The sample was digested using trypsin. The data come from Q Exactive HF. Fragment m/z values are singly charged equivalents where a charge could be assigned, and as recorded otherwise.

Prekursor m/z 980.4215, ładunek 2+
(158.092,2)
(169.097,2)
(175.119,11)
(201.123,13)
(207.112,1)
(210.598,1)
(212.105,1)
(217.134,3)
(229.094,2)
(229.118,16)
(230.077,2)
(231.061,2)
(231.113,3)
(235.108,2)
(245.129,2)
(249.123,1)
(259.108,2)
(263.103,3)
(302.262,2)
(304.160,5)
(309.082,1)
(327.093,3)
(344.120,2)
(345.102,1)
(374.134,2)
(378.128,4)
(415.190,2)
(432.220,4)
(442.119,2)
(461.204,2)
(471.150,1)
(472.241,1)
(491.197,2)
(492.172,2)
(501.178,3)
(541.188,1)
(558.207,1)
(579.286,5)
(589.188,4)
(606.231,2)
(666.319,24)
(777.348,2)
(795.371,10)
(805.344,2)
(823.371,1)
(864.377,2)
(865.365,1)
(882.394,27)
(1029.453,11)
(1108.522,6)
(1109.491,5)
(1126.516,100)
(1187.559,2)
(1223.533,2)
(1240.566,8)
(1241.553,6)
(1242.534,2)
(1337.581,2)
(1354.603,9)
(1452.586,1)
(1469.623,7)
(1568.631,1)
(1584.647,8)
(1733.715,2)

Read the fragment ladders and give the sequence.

The precursor appears at m/z 980.4215 with charge 2+; its neutral mass is 1958.828 Da.

y ions read from the C-terminal end; the starting point is water plus a proton (19.018):
y1 175.119: +156.101 = R
y2 304.160: +129.041 = E
y3 432.220: +128.060 = Q
y4 579.286: +147.066 = F
y5 666.319: +87.033 = S
y6 795.371: +129.052 = E
y7 882.394: +87.023 = S
y8 1029.453: +147.059 = F
y9 1126.516: +97.063 = P
y10 1240.566: +114.050 = N
y11 1354.603: +114.037 = N
y12 1469.623: +115.020 = D
y13 1584.647: +115.024 = D
Remaining mass between the last y ion and MH+: 375.19 = a gap, not read here

b ladder, read from the N-terminal end, beginning with a proton (1.007):
b2 229.118: +228.111 = a gap (could be D + L/I, or E + V, or M + P, in either order)
b 606.231: +377.113 = a gap, not read here

Joining the ladders at b 229.118 and y 1584.647: 147.08 = F

From these steps alone: [228.111]FDDNNPFSESFQER.

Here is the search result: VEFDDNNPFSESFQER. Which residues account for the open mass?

228.111 Da is VE, whose residues add up to 228.111.
Calculated mass 1958.828 Da; observed 1958.828 Da.

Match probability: 0.99
Fragment assignments: 175.12 y1, 304.16 y2, 432.22 y3, 579.29 y4, 666.32 y5, 795.37 y6, 882.39 y7, 1029.45 y8, 1126.52 y9, 1240.57 y10, 1354.60 y11, 1469.62 y12, 1584.65 y13, 229.12 b2, 606.23 b5, 158.09 y1-NH3, 415.19 y3-NH3, 777.35 y6-H2O, 864.38 y7-H2O, 865.37 y7-NH3, 1108.52 y9-H2O, 1109.49 y9-NH3, 1223.53 y10-NH3, 1337.58 y11-NH3, 1452.59 y12-NH3, 201.12 a2, 207.11 int FS-CO, 212.11 int NP, 217.13 int PF-CO, 229.09 int NN, 230.08 int DN, 231.06 int DD, 235.11 int FS, 245.13 int PF, 263.10 int FD, 344.12 int DNN, 345.10 int DDN, 378.13 int FDD, 461.20 int PFSE, 492.17 int FDDN